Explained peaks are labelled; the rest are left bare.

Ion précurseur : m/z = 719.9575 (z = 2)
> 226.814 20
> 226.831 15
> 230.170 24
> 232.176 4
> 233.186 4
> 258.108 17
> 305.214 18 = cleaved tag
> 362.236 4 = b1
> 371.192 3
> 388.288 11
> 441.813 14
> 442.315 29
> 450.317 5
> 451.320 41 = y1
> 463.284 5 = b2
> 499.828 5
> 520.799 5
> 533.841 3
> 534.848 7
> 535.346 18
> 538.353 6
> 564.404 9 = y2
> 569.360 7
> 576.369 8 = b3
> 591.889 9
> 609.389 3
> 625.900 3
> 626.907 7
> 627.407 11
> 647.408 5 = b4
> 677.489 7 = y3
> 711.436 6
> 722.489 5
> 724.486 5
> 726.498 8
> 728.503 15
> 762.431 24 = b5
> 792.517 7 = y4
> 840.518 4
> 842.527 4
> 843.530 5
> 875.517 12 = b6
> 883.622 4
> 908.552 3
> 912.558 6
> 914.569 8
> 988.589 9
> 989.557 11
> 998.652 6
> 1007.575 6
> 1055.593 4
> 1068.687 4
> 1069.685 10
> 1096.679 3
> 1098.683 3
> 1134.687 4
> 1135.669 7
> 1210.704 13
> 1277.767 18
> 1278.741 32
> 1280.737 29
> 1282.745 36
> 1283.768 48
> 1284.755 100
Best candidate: (+304.21)-GTLADILK(+304.21) (99%)
PTMs: a TMTpro tag on the N-terminus and a TMTpro tag on K8
Formula: C53[13C]14H117N11[15N]4O18
Share of listed intensity explained: 18%
Bond coverage: 7 of 7
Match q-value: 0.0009
Precursor neutral mass: 1437.900 Da
Stretches of unproven order: none

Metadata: Digest: trypsin. Mass spectrometer used: Orbitrap Fusion Lumos.